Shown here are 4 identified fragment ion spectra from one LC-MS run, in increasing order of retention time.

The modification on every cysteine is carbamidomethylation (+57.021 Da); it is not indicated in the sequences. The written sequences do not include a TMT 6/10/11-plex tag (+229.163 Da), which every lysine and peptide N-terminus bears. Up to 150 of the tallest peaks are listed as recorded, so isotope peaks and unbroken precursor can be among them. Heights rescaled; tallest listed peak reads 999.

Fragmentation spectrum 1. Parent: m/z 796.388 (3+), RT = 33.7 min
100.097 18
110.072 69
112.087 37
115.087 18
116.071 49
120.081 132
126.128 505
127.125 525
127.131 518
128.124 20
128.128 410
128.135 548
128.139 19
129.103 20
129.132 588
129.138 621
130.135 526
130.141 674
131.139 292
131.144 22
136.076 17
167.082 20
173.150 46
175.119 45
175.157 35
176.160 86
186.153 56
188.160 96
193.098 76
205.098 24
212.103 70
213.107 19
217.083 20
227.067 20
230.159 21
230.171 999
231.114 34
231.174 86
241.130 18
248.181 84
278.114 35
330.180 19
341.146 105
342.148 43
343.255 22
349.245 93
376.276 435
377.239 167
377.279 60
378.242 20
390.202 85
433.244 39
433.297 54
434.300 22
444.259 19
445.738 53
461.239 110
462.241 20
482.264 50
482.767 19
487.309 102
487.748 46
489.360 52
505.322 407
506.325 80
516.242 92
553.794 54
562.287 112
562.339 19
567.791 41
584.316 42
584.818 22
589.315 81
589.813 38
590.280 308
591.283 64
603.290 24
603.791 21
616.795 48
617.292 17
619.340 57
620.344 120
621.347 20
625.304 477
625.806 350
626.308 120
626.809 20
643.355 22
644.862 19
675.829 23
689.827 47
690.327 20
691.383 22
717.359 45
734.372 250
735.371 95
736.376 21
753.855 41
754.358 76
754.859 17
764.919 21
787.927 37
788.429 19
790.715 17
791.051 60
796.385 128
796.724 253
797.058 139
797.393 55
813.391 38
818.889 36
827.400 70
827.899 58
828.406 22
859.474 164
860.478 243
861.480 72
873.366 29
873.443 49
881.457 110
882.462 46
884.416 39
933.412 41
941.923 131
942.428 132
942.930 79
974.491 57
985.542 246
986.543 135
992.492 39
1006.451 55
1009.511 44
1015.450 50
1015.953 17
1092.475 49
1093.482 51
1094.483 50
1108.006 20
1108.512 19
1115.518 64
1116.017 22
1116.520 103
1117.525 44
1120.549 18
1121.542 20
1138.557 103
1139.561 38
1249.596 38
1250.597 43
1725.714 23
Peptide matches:
1) FQNDRTE(+14.02)DEQFNDEK, 90%
Assigned peaks:
* 230.171 = tag ion
* 130.141 = reporter
* 129.138 = reporter
* 129.132 = reporter
* 128.135 = reporter
* 130.135 = reporter
* 127.125 = reporter
* 127.131 = reporter
* 126.128 = reporter
* 625.304 = b8++
* 376.276 = y1
* 128.128 = reporter
* 505.322 = y2
* 625.806 = b8++ M+1
* 590.280 = y12+++
* 131.139 = reporter
* 796.724 = p+++ M+1
* 734.372 = b4
* 377.239 = b1
* 797.058 = p+++ M+2
* 120.081 = Imm-F
* 942.428 = b13++ M+1
* 941.923 = b13++
* 796.385 = p+++
* 626.308 = b8++ M+2
* 620.344 = y3
* 881.457 = y5
* 1138.557 = y7
* 487.309 = y2-H2O
* 735.371 = b4 M+1
* 349.245 = a1
* 516.242 = int DRTE(+14.02)
* 231.174 = tag ion M+1
* 506.325 = y2 M+1
* 942.930 = b13++ M+2
* 377.279 = y1 M+1
* 619.340 = b3
* 974.491 = b6-NH3
* 1006.451 = b14++
* 797.393 = p+++ M+3
* 445.738 = b5++
* 873.443 = b5-NH3
* 616.795 = b8-NH3++
* 689.827 = b9++
* 882.462 = y5 M+1
* 487.748 = b6-NH3++
* 717.359 = y4-NH3
* 1009.511 = y6
* 1250.597 = b8 M+1
* 933.412 = b13-NH3++
* 753.855 = b10++
* 567.791 = b7++
* 992.492 = y6-NH3
* 884.416 = b12++
* 1139.561 = y7 M+1
* 1249.596 = b8
* 112.087 = Imm-R-NH3
* 131.144 = reporter
* 736.376 = b4 M+2
* 626.809 = b8++ M+3
* 690.327 = b9++ M+1
* 1121.542 = y7-NH3
* 378.242 = b1 M+1
* 621.347 = y3 M+1
* 128.124 = reporter
* 128.139 = reporter
* 1120.549 = y7-H2O
* 617.292 = b8-NH3++ M+1
* 790.715 = p-NH3+++

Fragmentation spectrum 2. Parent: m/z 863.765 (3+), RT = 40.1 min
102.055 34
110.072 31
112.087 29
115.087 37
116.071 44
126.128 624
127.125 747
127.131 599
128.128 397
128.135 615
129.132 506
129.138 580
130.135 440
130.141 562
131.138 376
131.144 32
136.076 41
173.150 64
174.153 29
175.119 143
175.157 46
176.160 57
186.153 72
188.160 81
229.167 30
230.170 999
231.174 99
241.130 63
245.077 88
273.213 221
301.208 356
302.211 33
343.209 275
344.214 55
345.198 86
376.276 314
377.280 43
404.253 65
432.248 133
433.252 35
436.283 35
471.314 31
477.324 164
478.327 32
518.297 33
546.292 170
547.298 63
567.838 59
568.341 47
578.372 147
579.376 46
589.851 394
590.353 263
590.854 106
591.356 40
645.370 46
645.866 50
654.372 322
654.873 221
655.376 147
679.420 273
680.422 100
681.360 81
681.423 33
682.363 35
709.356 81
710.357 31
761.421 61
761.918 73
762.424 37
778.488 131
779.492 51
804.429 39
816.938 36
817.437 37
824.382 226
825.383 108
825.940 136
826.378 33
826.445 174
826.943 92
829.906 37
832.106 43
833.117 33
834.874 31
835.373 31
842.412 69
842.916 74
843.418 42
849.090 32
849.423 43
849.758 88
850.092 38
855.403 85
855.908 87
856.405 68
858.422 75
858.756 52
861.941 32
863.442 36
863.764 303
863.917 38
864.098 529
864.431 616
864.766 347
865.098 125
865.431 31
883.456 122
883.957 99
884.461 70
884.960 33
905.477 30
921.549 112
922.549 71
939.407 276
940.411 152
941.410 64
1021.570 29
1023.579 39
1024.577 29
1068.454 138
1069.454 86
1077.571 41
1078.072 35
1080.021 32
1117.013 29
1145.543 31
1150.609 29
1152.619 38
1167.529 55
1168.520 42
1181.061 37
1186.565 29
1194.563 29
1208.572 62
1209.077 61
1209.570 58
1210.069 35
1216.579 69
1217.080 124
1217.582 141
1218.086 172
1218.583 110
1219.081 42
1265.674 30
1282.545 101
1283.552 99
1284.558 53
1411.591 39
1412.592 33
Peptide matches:
1) AMNYDDEVDETRE(+14.02)VTTTK, 90%
Assigned peaks:
* 230.170 = tag ion
* 127.125 = reporter
* 126.128 = reporter
* 864.431 = p+++ M+2
* 128.135 = reporter
* 127.131 = reporter
* 129.138 = reporter
* 130.141 = reporter
* 864.098 = p+++ M+1
* 129.132 = reporter
* 130.135 = reporter
* 128.128 = reporter
* 589.851 = y8++
* 131.138 = reporter
* 301.208 = b1
* 864.766 = p+++ M+3
* 654.372 = y9++
* 376.276 = y1
* 863.764 = p+++
* 939.407 = b6
* 679.420 = y4
* 590.353 = y8++ M+1
* 824.382 = b5
* 654.873 = y9++ M+1
* 273.213 = a1
* 826.445 = y12++ M+1
* 546.292 = b3
* 477.324 = y2
* 940.411 = b6 M+1
* 578.372 = y3
* 655.376 = y9++ M+2
* 1068.454 = b7
* 825.940 = y12++
* 432.248 = b2
* 778.488 = y5
* 883.456 = y13++
* 921.549 = y6
* 825.383 = b5 M+1
* 590.854 = y8++ M+2
* 1282.545 = b9
* 680.422 = y4 M+1
* 1283.552 = b9 M+1
* 231.174 = tag ion M+1
* 883.957 = y13++ M+1
* 826.943 = y12++ M+2
* 245.077 = int DE
* 1069.454 = b7 M+1
* 681.360 = a4
* 709.356 = b4
* 761.918 = y11++ M+1
* 922.549 = y6 M+1
* 884.461 = y13++ M+2
* 404.253 = a2
* 941.410 = b6 M+2
* 547.298 = b3 M+1
* 761.421 = y11++
* 1167.529 = b8
* 1284.558 = b9 M+2
* 779.492 = y5 M+1
* 645.866 = y9-NH3++
* 579.376 = y3 M+1
* 645.370 = y9-H2O++
* 377.280 = y1 M+1
* 136.076 = Imm-Y
* 591.356 = y8++ M+3
* 1411.591 = b10
* 817.437 = y12-H2O++ M+1
* 762.424 = y11++ M+2
* 816.938 = y12-H2O++
* 682.363 = a4 M+1
* 433.252 = b2 M+1
* 102.055 = Imm-E
* 302.211 = b1 M+1
* 518.297 = a3
* 1412.592 = b10 M+1
* 681.423 = y4 M+2
* 884.960 = y13++ M+3
* 478.327 = y2 M+1
* 131.144 = reporter
* 835.373 = b12++ M+1
* 834.874 = b12++
* 710.357 = b4 M+1
* 112.087 = Imm-R-NH3

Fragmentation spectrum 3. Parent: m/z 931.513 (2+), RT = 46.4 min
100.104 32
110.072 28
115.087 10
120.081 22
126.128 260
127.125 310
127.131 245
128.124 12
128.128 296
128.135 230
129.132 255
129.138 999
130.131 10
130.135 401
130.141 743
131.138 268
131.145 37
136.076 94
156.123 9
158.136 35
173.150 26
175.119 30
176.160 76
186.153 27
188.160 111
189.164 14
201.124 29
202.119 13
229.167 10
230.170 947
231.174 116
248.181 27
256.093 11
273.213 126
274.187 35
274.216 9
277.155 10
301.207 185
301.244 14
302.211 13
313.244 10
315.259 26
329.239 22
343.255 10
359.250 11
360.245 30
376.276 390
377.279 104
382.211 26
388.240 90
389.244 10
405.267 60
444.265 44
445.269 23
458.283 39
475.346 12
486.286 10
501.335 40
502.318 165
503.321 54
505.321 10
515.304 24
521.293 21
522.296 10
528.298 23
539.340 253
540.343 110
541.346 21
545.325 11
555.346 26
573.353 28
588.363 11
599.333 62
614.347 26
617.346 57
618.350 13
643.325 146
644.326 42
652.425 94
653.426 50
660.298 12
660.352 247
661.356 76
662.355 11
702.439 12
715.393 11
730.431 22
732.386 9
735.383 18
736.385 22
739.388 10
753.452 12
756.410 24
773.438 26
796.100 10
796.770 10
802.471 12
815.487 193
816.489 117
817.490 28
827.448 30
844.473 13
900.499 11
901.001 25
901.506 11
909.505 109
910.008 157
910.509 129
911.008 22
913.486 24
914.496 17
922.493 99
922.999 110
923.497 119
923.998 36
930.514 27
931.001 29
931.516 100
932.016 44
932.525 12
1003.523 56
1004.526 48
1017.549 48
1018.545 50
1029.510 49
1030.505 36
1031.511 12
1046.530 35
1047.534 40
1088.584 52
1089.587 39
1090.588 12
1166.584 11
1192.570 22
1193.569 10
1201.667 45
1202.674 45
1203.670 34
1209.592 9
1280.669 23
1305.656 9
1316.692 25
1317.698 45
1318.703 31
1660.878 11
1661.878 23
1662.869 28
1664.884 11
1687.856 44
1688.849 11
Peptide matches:
1) ASRDIASDYLYK via the M+2 peak, 90%
Assigned peaks:
* 129.138 = reporter
* 230.170 = tag ion
* 130.141 = reporter
* 130.135 = reporter
* 376.276 = y1
* 127.125 = reporter
* 128.128 = reporter
* 131.138 = reporter
* 126.128 = reporter
* 129.132 = reporter
* 539.340 = y2
* 127.131 = reporter
* 128.135 = reporter
* 815.487 = y4
* 301.207 = b1
* 273.213 = a1
* 816.489 = y4 M+1
* 231.174 = tag ion M+1
* 540.343 = y2 M+1
* 377.279 = y1 M+1
* 136.076 = Imm-Y
* 652.425 = y3
* 388.240 = b2
* 1088.584 = y7
* 653.426 = y3 M+1
* 1018.545 = y6 M+1
* 1017.549 = y6
* 1201.667 = y8
* 1202.674 = y8 M+1
* 1317.698 = y9 M+1
* 1089.587 = y7 M+1
* 131.145 = reporter
* 1203.670 = y8 M+2
* 1318.703 = y9 M+2
* 360.245 = a2
* 817.490 = y4 M+2
* 930.514 = p++
* 1316.692 = y9
* 541.346 = y2 M+2
* 302.211 = b1 M+1
* 1090.588 = y7 M+2
* 128.124 = reporter
* 359.250 = y1-NH3
* 130.131 = reporter
* 389.244 = b2 M+1
* 274.216 = a1 M+1

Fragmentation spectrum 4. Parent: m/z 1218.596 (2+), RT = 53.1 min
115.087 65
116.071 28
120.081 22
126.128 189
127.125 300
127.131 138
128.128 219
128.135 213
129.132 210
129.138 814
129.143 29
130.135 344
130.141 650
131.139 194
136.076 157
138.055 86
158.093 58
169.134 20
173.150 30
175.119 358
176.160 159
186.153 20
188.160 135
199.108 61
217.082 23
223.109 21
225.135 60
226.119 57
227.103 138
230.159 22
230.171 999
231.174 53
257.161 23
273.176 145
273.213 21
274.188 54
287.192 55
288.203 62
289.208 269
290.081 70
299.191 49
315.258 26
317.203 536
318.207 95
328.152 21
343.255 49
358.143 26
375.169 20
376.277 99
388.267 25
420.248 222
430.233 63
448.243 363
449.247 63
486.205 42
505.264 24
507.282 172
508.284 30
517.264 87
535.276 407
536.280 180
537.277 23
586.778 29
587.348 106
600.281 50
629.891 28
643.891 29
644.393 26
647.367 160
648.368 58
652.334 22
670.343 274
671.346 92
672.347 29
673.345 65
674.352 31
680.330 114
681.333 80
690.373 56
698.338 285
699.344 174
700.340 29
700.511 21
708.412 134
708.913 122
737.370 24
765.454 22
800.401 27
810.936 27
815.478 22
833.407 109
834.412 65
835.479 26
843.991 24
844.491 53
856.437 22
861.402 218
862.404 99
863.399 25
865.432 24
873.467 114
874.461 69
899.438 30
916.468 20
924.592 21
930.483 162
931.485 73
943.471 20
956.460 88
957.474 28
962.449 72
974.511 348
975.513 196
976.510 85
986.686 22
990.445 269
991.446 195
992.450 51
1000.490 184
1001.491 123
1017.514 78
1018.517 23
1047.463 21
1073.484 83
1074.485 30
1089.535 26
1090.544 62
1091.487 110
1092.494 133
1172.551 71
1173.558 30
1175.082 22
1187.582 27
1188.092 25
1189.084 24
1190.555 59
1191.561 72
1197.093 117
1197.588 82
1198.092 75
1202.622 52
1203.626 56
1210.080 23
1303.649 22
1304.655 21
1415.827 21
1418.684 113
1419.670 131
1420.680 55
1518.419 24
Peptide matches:
1) SMSYYETVLDTPEMQ(+0.98)RVR via the M+1 peak, 90%
Assigned peaks:
* 230.171 = tag ion
* 129.138 = reporter
* 130.141 = reporter
* 317.203 = b1
* 535.276 = b3
* 448.243 = b2
* 175.119 = y1
* 130.135 = reporter
* 127.125 = reporter
* 698.338 = b4
* 670.343 = a4
* 289.208 = a1
* 990.445 = b6
* 420.248 = a2
* 128.128 = reporter
* 861.402 = b5
* 128.135 = reporter
* 129.132 = reporter
* 991.446 = b6 M+1
* 131.139 = reporter
* 126.128 = reporter
* 1000.490 = y8-NH3
* 536.280 = b3 M+1
* 699.344 = b4 M+1
* 507.282 = a3
* 136.076 = Imm-Y
* 227.103 = int PE
* 127.131 = reporter
* 1092.494 = b7 M+1
* 1001.491 = y8-NH3 M+1
* 680.330 = b4-H2O
* 1418.684 = b10
* 1091.487 = b7
* 833.407 = a5
* 862.404 = b5 M+1
* 318.207 = b1 M+1
* 671.346 = a4 M+1
* 517.264 = b3-H2O
* 1073.484 = b7-H2O
* 681.333 = b4-H2O M+1
* 1017.514 = y8
* 962.449 = a6
* 1191.561 = b8 M+1
* 1172.551 = b8-H2O
* 673.345 = y5-NH3
* 834.412 = a5 M+1
* 430.233 = b2-H2O
* 449.247 = b2 M+1
* 199.108 = int TP
* 1190.555 = b8
* 158.093 = y1-NH3
* 690.373 = y5
* 274.188 = y2
* 231.174 = tag ion M+1
* 992.450 = b6 M+2
* 674.352 = y5-NH3 M+1
* 1074.485 = b7-H2O M+1
* 508.284 = a3 M+1
* 899.438 = y7-NH3
* 1173.558 = b8-H2O M+1
* 129.143 = reporter
* 672.347 = a4 M+2
* 358.143 = int PEM
* 1018.517 = y8 M+1
* 217.082 = int DT
* 257.161 = y2-NH3
* 1303.649 = b9
* 328.152 = int TPE
* 1304.655 = b9 M+1
* 916.468 = y7

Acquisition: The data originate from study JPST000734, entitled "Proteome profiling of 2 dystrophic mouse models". The sample was prepared from Mus musculus. enzyme=trypsin. Data were collected with HCD fragmentation on Q Exactive.